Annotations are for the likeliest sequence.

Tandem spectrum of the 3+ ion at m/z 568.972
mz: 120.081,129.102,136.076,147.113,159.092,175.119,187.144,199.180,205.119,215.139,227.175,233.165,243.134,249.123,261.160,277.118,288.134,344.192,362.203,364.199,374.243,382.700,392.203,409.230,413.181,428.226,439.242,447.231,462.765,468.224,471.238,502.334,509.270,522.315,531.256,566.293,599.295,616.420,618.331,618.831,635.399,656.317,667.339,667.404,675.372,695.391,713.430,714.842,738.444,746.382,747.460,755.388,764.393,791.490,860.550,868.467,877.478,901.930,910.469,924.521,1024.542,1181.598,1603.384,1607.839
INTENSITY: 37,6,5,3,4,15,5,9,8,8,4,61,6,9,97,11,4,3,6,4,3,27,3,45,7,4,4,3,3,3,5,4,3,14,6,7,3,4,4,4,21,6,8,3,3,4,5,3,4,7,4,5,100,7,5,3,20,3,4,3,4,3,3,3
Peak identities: 175.119: y1 +R, 409.230: y3 +PH, 205.119: y3++, 522.315: y4 +L, 635.399: y5 +L, 791.490: y7 +GV, 695.391: y11++, 413.181: b4, 392.203: y3-NH3, 288.134: a3, 428.226: int. K(gg)QG, 471.238: int. PMK(gg), 599.295: int. PMK(gg)Q, 656.317: int. PMK(gg)QG, 755.388: int. PMK(gg)QGV, 120.081: imm(F)
ID: (pyro)-QGFPMK(gg)QGVLLPHR (confidence 0.99)
Elemental formula: C77H121N23O19S; Theoretical neutral mass: 1703.8930 Da; Explained intensity: 27%; Bonds covered: 7 of 13; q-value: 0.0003; From protein: 40S ribosomal protein S6 (A0A0F7SYU1)
Probable second peptide in the scan: IFIPTGFQSK [z=2] - 147.113: y1, 261.160: b2, 362.203: y3, 374.243: b3, 509.270: y4, 566.293: y5, 667.339: y6, 764.393: y7, 877.478: y8, 1024.542: y9

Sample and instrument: The sample was prepared from Phaffia rhodozyma. Recorded for this sample: strain: CBS 6938; material: cells; time: 12 h culture; extract: K-ε-GG ubiquitin remnant peptide enrichment. Proteins were subjected to digestion with trypsin. Fragmentation: HCD; instrument: Q Exactive HF-X.